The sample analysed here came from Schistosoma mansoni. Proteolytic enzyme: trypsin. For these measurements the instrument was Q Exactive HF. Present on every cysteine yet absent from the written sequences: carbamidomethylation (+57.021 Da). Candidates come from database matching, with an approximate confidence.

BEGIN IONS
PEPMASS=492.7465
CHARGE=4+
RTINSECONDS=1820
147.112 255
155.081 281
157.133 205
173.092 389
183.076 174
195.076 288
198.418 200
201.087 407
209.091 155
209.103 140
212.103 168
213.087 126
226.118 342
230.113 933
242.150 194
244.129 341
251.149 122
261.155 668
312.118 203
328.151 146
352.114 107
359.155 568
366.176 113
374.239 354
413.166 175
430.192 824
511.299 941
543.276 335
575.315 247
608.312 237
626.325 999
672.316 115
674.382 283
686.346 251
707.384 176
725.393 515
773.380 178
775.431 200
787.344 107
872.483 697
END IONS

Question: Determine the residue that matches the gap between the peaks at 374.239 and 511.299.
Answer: The gap equals 137.060 and corresponds to histidine (H), which has a residue mass of 137.059.

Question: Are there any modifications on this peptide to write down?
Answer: Yes, it is modified: deamidation on N13.

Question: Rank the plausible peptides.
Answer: TQEALQAEEDKVN[Deamidated]HLNK
Posterior probability: 0.98

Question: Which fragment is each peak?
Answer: y5 at 626.325, y4 at 511.299, b2 at 230.113, b4 at 430.192, y2 at 261.155, b3 at 359.155, y6 at 725.393, int. EA at 201.087, int. EA-CO at 173.092, y3 at 374.239, y2-NH3 at 244.129, b5 at 543.276, y1 at 147.112, int. LQ at 242.150, b4-NH3 at 413.166, int. EA-H2O at 183.076, b2-H2O at 212.103, b2-NH3 at 213.087, int. HL at 251.149, int. N[Deamidated]HL at 366.176

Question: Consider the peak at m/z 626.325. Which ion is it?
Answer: The peak at m/z 626.325 is y5: the last 5 residues (NHLNK), charge 1+.

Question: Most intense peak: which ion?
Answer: Ion y5 is the peak at m/z 626.325: the last 5 residues (NHLNK), charge 1+.

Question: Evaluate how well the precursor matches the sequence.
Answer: Calculated m/z 492.7472 implies an error of -1.4 ppm.